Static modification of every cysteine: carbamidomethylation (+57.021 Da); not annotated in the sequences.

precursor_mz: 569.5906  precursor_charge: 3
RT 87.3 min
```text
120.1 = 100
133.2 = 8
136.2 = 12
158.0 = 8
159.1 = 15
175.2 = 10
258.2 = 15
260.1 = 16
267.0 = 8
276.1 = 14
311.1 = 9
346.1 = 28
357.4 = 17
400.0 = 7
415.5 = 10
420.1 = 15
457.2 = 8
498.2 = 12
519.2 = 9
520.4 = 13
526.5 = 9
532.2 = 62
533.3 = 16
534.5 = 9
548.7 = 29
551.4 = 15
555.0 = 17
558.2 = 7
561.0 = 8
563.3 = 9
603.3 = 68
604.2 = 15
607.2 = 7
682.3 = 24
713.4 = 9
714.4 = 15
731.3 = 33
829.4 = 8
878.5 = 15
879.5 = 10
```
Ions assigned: 175.2 -> y1, 346.1 -> y3, 532.2 -> y4, 267.0 -> y4++, 603.3 -> y5, 731.3 -> y6, 878.5 -> y7, 260.1 -> b2, 519.2 -> b4, 682.3 -> b5, 829.4 -> b6, 415.5 -> b6++, 120.1 -> immonium F, 136.2 -> immonium Y, 159.1 -> immonium W, 533.3 -> y4 M+1, 604.2 -> y5 M+1, 879.5 -> y7 M+1
Putative peptide: VCMQYFFQAWGNR (confidence 0.99)
Modified residues: only the fixed ones
Precursor mass error: +0.4 ppm
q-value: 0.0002

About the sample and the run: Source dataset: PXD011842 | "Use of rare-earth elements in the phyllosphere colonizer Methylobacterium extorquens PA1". The sample analysed here came from Methylorubrum extorquens PA1. Conditions of this sample: strain: PA1; material: bacterial cells; setting: in planta (Arabidopsis thaliana phyllosphere). Enzyme: trypsin. Which instrument and fragmentation? Orbitrap Fusion and HCD. Fragment tolerance: 0.5 m/z.